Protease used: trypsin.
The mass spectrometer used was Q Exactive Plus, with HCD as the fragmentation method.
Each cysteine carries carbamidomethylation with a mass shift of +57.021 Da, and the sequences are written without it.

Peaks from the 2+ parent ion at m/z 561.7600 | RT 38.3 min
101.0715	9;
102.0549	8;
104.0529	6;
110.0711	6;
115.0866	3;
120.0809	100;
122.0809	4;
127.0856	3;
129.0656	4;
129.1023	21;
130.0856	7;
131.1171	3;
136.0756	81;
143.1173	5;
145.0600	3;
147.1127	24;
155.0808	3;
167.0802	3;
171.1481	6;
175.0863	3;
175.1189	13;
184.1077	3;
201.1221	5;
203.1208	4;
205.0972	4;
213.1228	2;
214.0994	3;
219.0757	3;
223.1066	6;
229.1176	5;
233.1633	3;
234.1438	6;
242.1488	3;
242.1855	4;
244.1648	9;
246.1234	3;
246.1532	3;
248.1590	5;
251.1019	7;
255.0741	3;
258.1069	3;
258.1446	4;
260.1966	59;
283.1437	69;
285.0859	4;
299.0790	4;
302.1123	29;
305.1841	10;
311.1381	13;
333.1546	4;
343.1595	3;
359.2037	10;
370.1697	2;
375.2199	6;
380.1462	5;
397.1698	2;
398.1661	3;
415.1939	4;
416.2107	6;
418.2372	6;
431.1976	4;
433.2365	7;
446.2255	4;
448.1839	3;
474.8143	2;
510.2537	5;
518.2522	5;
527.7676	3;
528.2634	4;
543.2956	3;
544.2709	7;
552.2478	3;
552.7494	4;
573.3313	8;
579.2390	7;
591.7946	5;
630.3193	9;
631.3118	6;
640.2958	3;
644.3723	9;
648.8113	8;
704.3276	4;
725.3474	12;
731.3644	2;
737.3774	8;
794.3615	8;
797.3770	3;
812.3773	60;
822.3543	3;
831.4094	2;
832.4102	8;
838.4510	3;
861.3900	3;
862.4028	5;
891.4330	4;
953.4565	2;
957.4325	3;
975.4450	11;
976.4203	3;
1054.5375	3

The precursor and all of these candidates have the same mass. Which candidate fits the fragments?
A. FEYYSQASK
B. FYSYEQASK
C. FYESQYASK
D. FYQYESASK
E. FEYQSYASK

Answer: B
Matched b and y ions: 6 for A, 10 for B, 7 for C, 7 for D and 5 for E.

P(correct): 0.99
Peak labels:
| m/z | ion |
|---|---|
| 101.0715 | imm(Q) |
| 102.0549 | imm(E) |
| 120.0809 | imm(F) |
| 129.1023 | y1-H2O |
| 130.0856 | y1-NH3 |
| 136.0756 | imm(Y) |
| 147.1127 | y1 |
| 223.1066 | int YS-CO |
| 234.1438 | y2 |
| 251.1019 | int YS |
| 258.1069 | int EQ |
| 283.1437 | a2 |
| 305.1841 | y3 |
| 311.1381 | b2 |
| 370.1697 | a3 |
| 380.1462 | int SYE |
| 398.1661 | b3 |
| 416.2107 | y4-NH3 |
| 433.2365 | y4 |
| 544.2709 | y5-H2O |
| 552.7494 | prec-H2O^2 |
| 725.3474 | y6 |
| 794.3615 | y7-H2O |
| 812.3773 | y7 |
| 957.4325 | y8-H2O |
| 975.4450 | y8 |
| 976.4203 | b8 |